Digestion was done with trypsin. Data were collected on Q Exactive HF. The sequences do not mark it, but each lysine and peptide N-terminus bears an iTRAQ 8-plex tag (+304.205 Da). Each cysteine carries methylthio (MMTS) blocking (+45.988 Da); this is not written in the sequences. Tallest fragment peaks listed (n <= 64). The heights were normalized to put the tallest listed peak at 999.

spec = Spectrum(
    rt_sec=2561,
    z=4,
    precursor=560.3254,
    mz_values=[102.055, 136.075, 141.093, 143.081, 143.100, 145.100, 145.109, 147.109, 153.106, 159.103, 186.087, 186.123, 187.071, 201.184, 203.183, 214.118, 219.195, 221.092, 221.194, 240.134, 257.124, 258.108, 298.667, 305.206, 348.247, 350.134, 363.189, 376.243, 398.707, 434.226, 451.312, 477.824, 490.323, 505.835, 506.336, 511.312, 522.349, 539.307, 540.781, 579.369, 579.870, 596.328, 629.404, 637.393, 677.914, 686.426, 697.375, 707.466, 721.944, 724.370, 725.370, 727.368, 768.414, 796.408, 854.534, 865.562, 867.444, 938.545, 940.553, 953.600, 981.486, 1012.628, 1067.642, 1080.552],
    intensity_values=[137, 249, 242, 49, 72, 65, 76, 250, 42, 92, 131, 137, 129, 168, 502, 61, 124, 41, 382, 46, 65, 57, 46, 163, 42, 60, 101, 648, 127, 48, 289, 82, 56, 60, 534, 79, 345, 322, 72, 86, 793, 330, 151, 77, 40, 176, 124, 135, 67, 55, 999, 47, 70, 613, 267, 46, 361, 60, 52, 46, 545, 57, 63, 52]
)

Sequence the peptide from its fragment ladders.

Converting the precursor at m/z 560.3254 (4+) to neutral mass gives 2237.272 Da.

b-ion series, N-terminus onward, starting at 1.007 (a proton):
b1 376.243: +375.236 = A with the terminal +304.21
b2 539.307: +163.064 = Y
b3 596.328: +57.021 = G
b4 725.370: +129.042 = E
b5 796.408: +71.038 = A
b6 867.444: +71.036 = A
b7 981.486: +114.042 = N
b8 1080.552: +99.066 = V
Taking water and the last b ion from MH+ leaves 1139.72 = a stretch of undetermined residues

Together the steps give AYGEAANV(1139.72 Da), with each open stretch written as its mass.

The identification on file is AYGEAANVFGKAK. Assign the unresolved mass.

1139.72: FGK(+304.21)AK(+304.21), 1139.728 by calculation
Total: 2237.294 Da calculated, 2237.272 Da from the precursor.

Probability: 90%
Annotated peaks: 725.370 b4 | 579.870 y5²⁺ | 376.243 b1 | 796.408 b5 | 981.486 b7 | 506.336 y4²⁺ | 867.444 b6 | 522.349 y2 | 596.328 b3 | 539.307 b2 | 451.312 y1 | 136.075 Imm-Y | 686.426 y7²⁺ | 629.404 y6²⁺ | 102.055 Imm-E | 186.123 internal-NV-CO | 186.087 internal-AN | 187.071 internal-GE | 697.375 a4 | 477.824 y3²⁺ | 511.312 a2 | 637.393 internal-FGK | 768.414 a5 | 721.944 y8²⁺ | 257.124 internal-AAN | 214.118 internal-NV | 350.134 internal-YGE | 258.108 internal-GEA | 490.323 internal-GK | 1080.552 b8 | 143.081 internal-AA | 348.247 a1 | 221.092 internal-YG | 677.914 y7-NH3²⁺